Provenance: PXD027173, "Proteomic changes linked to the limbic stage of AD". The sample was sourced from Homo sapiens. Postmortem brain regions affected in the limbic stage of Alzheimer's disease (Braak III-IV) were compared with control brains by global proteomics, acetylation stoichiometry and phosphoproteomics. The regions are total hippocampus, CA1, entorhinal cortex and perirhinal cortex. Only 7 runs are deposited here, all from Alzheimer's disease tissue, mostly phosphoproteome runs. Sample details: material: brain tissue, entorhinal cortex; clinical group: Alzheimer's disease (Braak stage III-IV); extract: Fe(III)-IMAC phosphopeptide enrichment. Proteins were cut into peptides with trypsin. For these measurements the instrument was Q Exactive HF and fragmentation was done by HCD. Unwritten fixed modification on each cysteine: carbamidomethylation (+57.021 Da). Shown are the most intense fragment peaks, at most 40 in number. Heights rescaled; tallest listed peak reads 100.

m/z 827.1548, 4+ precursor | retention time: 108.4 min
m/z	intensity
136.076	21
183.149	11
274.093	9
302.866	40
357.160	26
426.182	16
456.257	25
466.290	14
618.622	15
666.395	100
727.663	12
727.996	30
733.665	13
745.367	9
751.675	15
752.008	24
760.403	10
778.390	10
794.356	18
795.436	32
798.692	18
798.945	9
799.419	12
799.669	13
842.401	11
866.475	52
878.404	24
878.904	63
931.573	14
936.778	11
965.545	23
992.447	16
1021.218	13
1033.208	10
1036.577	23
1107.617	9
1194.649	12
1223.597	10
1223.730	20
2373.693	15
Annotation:
357.160 → int(PMQ)
456.257 → y4+
666.395 → y6+
745.367 → b15-H3PO4++
794.356 → b15++
795.436 → y7+
842.401 → b8+
866.475 → y8+
878.404 → b17++
965.545 → y9+
992.447 → b19++
1036.577 → y10+
1107.617 → y11+
1194.649 → y12+
1223.597 → y24-H2O++
Top hit: LGGAEEERPGT(ph)PELAPAPMQSAAVAEPLPSPR - 90%
Modifications: phosphorylation on T11
Theoretical neutral mass: 3304.5799 Da
Precursor error: +3.1 ppm
Backbone bonds with an ion: 12 of 31
Source protein: SH3 and multiple ankyrin repeat domains protein 3 (SHANK3, Q9BYB0)
Position in protein: 1299-1330
Species: Homo sapiens
Measured neutral mass: 3304.590 Da
Residues the ladder does not order: L1-R8, P9-A15, P16-A17, P18-M19, P27-L28, P29-R32